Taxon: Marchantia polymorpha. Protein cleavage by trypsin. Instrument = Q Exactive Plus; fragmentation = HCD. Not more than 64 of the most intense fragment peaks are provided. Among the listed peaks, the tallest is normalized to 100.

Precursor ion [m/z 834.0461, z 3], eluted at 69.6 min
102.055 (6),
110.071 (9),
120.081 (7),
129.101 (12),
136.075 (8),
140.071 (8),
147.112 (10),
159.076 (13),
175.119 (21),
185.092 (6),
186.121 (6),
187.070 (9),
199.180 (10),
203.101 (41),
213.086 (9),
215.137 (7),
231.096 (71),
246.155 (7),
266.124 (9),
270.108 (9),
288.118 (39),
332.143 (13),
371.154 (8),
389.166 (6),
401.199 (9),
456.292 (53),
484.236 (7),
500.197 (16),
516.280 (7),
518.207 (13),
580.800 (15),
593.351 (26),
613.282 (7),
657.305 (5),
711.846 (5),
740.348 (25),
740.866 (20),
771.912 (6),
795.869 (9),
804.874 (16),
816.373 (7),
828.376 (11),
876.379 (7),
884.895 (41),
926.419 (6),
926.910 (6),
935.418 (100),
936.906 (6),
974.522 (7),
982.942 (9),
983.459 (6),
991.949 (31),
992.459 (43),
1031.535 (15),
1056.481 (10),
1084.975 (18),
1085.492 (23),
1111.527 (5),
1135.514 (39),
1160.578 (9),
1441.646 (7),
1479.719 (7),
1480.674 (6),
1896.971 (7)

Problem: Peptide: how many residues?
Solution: 22 amino acid residues.

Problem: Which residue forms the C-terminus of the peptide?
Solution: It is arginine (R).

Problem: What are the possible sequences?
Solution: TETGEITC[+57.0215]EGFDEGPHFHPIAR
Assignment confidence: 99%

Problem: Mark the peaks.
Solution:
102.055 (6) immonium E,
110.071 (9) immonium H,
120.081 (7) immonium F,
129.101 (12) ?,
136.075 (8) ?,
140.071 (8) ?,
147.112 (10) ?,
159.076 (13) TG internal,
175.119 (21) y1,
185.092 (6) ?,
186.121 (6) ?,
187.070 (9) GE internal,
199.180 (10) ?,
203.101 (41) a2,
213.086 (9) b2-H2O,
215.137 (7) IT internal,
231.096 (71) b2,
246.155 (7) y2,
266.124 (9) ?,
270.108 (9) ETG-H2O internal,
288.118 (39) ETG internal,
332.143 (13) b3,
371.154 (8) b4-H2O,
389.166 (6) b4,
401.199 (9) TGEI internal,
456.292 (53) y4,
484.236 (7) ?,
500.197 (16) b5-H2O,
516.280 (7) y9(2+),
518.207 (13) b5,
580.800 (15) y10(2+),
593.351 (26) y5,
613.282 (7) b6-H2O,
657.305 (5) ?,
711.846 (5) y12(2+),
740.348 (25) y13(2+),
740.866 (20) ?,
771.912 (6) ?,
795.869 (9) y14-H2O(2+),
804.874 (16) y14(2+),
816.373 (7) ?,
828.376 (11) precursor-NH3(3+),
876.379 (7) y15-NH3(2+),
884.895 (41) y15(2+),
926.419 (6) y16-H2O(2+),
926.910 (6) y16-NH3(2+),
935.418 (100) y16(2+),
936.906 (6) ?,
974.522 (7) y8,
982.942 (9) y17-H2O(2+),
983.459 (6) y17-NH3(2+),
991.949 (31) y17(2+),
992.459 (43) y17(2+) isotope,
1031.535 (15) y9,
1056.481 (10) y18(2+),
1084.975 (18) y19(2+),
1085.492 (23) ?,
1111.527 (5) ?,
1135.514 (39) y20(2+),
1160.578 (9) y10,
1441.646 (7) ?,
1479.719 (7) y13,
1480.674 (6) ?,
1896.971 (7) ?

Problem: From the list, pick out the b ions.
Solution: b2, b3, b4 and b5.

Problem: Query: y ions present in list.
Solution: y1, y2, y4, y5, y8, y9, y10, y12, y13, y14, y15, y16, y17, y18, y19 and y20.